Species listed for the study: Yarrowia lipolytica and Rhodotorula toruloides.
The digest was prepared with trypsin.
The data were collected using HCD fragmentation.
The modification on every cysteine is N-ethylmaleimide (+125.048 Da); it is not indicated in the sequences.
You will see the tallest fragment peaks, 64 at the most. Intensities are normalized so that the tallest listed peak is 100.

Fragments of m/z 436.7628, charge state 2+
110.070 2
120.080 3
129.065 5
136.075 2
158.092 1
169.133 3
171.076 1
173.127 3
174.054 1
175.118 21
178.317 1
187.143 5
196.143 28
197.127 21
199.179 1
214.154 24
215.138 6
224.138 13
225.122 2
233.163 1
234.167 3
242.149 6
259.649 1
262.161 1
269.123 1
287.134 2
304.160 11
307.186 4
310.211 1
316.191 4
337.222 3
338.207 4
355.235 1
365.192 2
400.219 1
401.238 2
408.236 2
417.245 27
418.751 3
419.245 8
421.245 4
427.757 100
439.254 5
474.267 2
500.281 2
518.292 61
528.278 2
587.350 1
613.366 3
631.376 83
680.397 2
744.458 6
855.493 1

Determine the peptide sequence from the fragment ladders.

For the precursor at m/z 436.7628 in charge state 2+, the neutral mass is 871.511 Da.

y ions read from the C-terminal end; the starting point is water plus a proton (19.018):
y1 175.118: +156.100 = R
y2 304.160: +129.042 = E
y3 417.245: +113.085 = L/I
y4 518.292: +101.047 = T
y5 631.376: +113.084 = L/I
y6 744.458: +113.082 = L/I
From the end of the y ladder to the whole peptide (MH+): 128.06 = Q

b ions, from the N-terminus, starting at a proton (1.007):
b2 242.149: +241.142 = a mass that would fit L/I + Q
b3 355.235: +113.086 = L/I

The matched peptide is QILTLER, calculated mass 871.513 Da. Telling L from I takes more than these masses.

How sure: firm
Fragment ions: 158.092 -> y1-NH3, 175.118 -> y1, 187.143 -> int. LT-CO, 197.127 -> int. LT-H2O, 214.154 -> a2, 215.138 -> int. LT, 224.138 -> b2-H2O, 225.122 -> b2-NH3, 242.149 -> b2, 259.649 -> y4 2+, 287.134 -> y2-NH3, 304.160 -> y2, 307.186 -> y5-H2O 2+, 316.191 -> y5 2+, 337.222 -> b3-H2O, 338.207 -> b3-NH3, 355.235 -> b3, 400.219 -> y3-NH3, 417.245 -> y3, 427.757 -> prec-H2O 2+, 439.254 -> b4-NH3, 500.281 -> y4-H2O, 518.292 -> y4, 613.366 -> y5-H2O, 631.376 -> y5, 680.397 -> b6-H2O, 744.458 -> y6